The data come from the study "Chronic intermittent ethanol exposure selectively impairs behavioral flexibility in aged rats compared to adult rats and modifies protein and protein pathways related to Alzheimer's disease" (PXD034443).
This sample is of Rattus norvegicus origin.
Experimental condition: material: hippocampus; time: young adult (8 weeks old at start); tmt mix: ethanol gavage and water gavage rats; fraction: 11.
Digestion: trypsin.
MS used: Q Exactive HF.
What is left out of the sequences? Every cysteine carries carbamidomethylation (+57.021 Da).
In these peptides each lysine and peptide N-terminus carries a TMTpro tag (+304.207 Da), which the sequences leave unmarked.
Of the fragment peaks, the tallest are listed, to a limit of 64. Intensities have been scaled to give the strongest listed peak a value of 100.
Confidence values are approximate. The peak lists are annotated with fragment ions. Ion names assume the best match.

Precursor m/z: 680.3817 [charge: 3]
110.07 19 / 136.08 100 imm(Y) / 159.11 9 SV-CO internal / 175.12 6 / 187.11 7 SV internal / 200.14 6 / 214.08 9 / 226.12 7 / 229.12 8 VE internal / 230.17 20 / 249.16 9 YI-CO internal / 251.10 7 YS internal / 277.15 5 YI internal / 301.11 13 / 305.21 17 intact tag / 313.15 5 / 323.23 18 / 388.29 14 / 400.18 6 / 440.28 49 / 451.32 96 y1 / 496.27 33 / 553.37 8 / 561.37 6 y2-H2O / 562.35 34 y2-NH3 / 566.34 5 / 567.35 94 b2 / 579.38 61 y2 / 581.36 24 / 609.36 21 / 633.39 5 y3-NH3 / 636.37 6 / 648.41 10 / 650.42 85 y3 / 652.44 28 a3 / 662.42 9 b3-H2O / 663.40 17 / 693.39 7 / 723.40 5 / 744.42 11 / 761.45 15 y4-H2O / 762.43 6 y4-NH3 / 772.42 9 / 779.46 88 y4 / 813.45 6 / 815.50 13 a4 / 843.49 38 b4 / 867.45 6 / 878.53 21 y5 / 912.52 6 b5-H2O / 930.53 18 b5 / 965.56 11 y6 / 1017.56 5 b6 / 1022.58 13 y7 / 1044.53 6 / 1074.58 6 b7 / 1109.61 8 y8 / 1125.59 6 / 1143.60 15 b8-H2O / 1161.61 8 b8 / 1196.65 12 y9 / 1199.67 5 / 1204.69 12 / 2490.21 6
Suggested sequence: VYIYSSGSVEAQK
Confidence: 0.99
Molecular formula: C80[13C]14H149N17[15N]4O28 | Cleavages seen: 10 of 12 | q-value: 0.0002 | Protein: Enolase-phosphatase E1 (Enoph1, Q5PPH0) | Residues the ladder does not order: V1-Y2, I3-Y4